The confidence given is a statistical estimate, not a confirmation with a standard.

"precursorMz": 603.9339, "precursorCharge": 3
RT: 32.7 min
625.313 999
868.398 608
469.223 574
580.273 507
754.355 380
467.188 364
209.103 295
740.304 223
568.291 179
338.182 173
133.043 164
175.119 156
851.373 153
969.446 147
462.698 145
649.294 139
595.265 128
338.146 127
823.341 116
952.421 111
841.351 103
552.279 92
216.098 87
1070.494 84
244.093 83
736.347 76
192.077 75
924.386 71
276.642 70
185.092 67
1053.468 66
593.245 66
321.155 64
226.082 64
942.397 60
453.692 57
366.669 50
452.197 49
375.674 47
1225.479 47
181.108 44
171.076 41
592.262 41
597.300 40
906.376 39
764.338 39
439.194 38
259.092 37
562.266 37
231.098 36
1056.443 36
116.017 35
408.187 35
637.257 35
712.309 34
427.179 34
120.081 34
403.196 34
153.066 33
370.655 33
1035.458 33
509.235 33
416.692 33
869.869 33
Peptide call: AHEEIC[+57.0215]TTNEGVMYR
Assignment confidence: 0.99
Modifications: carbamidomethylation on C6
Elemental formula: C74H116N22O27S2
Matched intensity: 85%
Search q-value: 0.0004
Protein: Fibronectin (FN1, P02751)
Protein positions: 465-479
Organism: Homo sapiens
Order not fixed by the main ion series: A1-H2
Peak labels: y1 = 175.119, y2 = 338.182, y3 = 469.223, y4 = 568.291, y5 = 625.313, y6 = 754.355, y7 = 868.398, y8 = 969.446, y9 = 1070.494, b2 = 209.103, b3 = 338.146, b4 = 467.188, b5 = 580.273, b6 = 740.304, b6^2+ = 370.655, b7 = 841.351, b8 = 942.397, b9 = 1056.443, b10^2+ = 593.245, y2-17 = 321.155, y3-17 = 452.197, y6-18 = 736.347, y7-17 = 851.373, y8-17 = 952.421, y9-17 = 1053.468, b5-18 = 562.266, b7-18 = 823.341, b8-18 = 924.386, b8-18^2+ = 462.698, b11-17 = 1225.479, a2 = 181.108, a4 = 439.194, a5 = 552.279, a6 = 712.309, int. TN = 216.098, int. NE-18 = 226.082, int. EE-28 = 231.098, int. NE = 244.093, int. EE = 259.092, int. HEEI = 509.235, immonium C(cam) = 133.043

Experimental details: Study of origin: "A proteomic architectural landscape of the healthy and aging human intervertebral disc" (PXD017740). Organism of origin: Homo sapiens. Sample conditions: material: intervertebral disc; extract: 4M guanidine hydrochloride extract, tryptic peptides; fraction: high pH reversed-phase fraction 2. The enzyme used for digestion was trypsin. Acquisition details: instrument Orbitrap Fusion Lumos, fragmentation HCD.